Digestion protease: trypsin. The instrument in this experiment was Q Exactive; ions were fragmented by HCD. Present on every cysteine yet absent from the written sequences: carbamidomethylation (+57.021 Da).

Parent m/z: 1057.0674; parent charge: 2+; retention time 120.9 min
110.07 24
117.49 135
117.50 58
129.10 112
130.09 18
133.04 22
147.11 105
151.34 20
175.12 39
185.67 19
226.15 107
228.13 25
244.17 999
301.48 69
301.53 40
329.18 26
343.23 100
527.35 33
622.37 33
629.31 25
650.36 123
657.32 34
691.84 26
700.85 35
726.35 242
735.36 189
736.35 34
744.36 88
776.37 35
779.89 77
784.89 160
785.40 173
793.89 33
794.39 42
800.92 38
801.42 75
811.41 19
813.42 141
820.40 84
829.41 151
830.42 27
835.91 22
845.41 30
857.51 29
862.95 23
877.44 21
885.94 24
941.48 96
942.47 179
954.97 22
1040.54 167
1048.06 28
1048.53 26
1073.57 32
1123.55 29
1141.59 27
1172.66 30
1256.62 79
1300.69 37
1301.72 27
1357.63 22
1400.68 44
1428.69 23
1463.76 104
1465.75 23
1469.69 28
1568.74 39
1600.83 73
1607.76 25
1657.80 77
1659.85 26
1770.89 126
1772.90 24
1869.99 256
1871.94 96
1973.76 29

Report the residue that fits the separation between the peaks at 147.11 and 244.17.
Observed 97.06, residue mass 97.05, matched to proline (P).

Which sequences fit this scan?
LNTLAHYQVTDGSSVALVPK (very high, 99%)

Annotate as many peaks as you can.
147.11: y1
244.17: y2
343.23: y3
527.35: y5
857.51: y9
1073.57: y11
1172.66: y12
1300.69: y13
1463.76: y14
1600.83: y15
800.92: y15²⁺
228.13: b2
329.18: b3
650.36: b6
813.42: b7
941.48: b8
1040.54: b9
1141.59: b10
1256.62: b11
657.32: b12²⁺
1400.68: b13
700.85: b13²⁺
744.36: b14²⁺
793.89: b15²⁺
1657.80: b16
829.41: b16²⁺
1770.89: b17
885.94: b17²⁺
1869.99: b18
129.10: y1-H2O
130.09: y1-NH3
226.15: y2-H2O
691.84: b13-H2O²⁺
1469.69: b14-H2O
735.36: b14-H2O²⁺
1568.74: b15-H2O
784.89: b15-H2O²⁺
820.40: b16-H2O²⁺
877.44: b17-NH3²⁺
622.37: a6
1048.06: precursor-H2O²⁺
110.07: H immonium
794.39: b15²⁺ M+1

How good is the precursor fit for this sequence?
The m/z should be 1057.0680 in theory, so the error is -0.6 ppm.

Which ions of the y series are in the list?
y1, y2, y3, y5, y9, y11, y12, y13, y14 and y15.